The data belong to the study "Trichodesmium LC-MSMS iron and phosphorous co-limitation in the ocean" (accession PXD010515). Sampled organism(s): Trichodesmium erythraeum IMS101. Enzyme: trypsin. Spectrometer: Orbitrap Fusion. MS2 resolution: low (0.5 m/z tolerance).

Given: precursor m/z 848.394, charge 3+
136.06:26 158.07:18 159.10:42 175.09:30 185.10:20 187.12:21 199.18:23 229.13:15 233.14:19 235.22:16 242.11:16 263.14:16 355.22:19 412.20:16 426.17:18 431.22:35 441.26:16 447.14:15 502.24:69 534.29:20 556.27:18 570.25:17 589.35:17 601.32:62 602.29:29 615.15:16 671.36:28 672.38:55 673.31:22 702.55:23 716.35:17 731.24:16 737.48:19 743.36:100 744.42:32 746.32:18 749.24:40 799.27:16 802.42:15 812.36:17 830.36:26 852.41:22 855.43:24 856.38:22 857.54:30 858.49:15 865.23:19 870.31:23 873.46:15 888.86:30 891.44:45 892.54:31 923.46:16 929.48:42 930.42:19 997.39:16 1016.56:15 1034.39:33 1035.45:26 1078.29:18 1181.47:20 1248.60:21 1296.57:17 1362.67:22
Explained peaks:
158.07  a2 or y1-NH3
159.10  imm(W)
175.09  y1
431.22  y3
502.24  y4
601.32  y5
602.29  y5 M+1
672.38  y6
673.31  y6 M+1
731.24  b7-H2O
743.36  y7
744.42  y7 M+1
746.32  y14-H2O^2+
749.24  b7
799.27  b15-NH3^2+ or b15-H2O^2+
830.36  b8-H2O
888.86  y16-H2O^2+
929.48  y8
930.42  y8 M+1
1016.56  y9
1034.39  b9
1035.45  b9 M+1
1181.47  b10
1296.57  b11
1362.67  y13
Proposed peptide: KGTDTMDVWFDSGSSWAAVAQQR
Match confidence: confident
PTMs: none | Chemical formula: C110H163N31O37S | Share of listed intensity explained: 52% | Bond coverage: 12 of 22 | Protein: Isoleucine--tRNA ligase (ileS, Q10YK7) | Protein positions: 537-559 | Neutral mass: 2542.160 Da | Order not fixed by the main ion series: K1-D7, V8-W9, S12-S14